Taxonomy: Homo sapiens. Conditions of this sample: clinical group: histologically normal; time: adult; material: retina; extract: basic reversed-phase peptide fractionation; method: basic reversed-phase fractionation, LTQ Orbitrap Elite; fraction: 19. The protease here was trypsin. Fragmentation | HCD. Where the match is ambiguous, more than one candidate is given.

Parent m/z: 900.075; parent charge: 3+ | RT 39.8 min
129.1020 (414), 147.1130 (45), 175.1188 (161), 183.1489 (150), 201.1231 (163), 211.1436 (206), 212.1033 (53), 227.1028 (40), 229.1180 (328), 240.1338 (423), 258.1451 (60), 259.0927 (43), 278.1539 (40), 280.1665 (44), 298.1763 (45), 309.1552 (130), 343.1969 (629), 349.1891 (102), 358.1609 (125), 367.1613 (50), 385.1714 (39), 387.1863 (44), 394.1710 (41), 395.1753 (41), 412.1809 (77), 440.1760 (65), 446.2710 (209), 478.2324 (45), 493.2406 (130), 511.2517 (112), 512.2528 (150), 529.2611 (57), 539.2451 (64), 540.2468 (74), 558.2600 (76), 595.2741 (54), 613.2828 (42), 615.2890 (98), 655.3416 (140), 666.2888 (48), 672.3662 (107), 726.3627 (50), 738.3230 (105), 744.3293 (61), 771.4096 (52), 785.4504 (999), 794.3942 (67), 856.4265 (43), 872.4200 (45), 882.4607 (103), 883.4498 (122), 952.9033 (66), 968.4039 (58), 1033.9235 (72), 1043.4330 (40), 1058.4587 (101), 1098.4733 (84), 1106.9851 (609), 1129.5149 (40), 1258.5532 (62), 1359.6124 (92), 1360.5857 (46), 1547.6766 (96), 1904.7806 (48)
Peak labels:
y1	147.1130
y2	278.1539
y3	349.1891
y4	478.2324
y5	615.2890
y6	744.3293
y7	872.4200
y9	1129.5149
y10	1258.5532
y11	1359.6124
y13	1547.6766
y16	1904.7806
y16²⁺	952.9033
y18²⁺	1058.4587
y19²⁺	1106.9851
b2	229.1180
b3	358.1609
b7	794.3942
y1-H2O	129.1020
y19-NH3²⁺	1098.4733
a2	201.1231
int PPN	309.1552
int EEK	387.1863
int PPNPME	666.2888
Leading candidate: VEEKPPNPMEGMTEEQKEHEAMK, probability 99%
Modified residues: none; Theoretical neutral mass: 2697.2084 Da; From protein: Chaperone Ric-8A (RIC8A, Q9NPQ8); Location: 460-482; Taxon: Homo sapiens; Observed mass: 2697.203 Da; Residues the ladder does not order: V1-E2, P6-N7, P8-E10, G11-M12, E15-Q16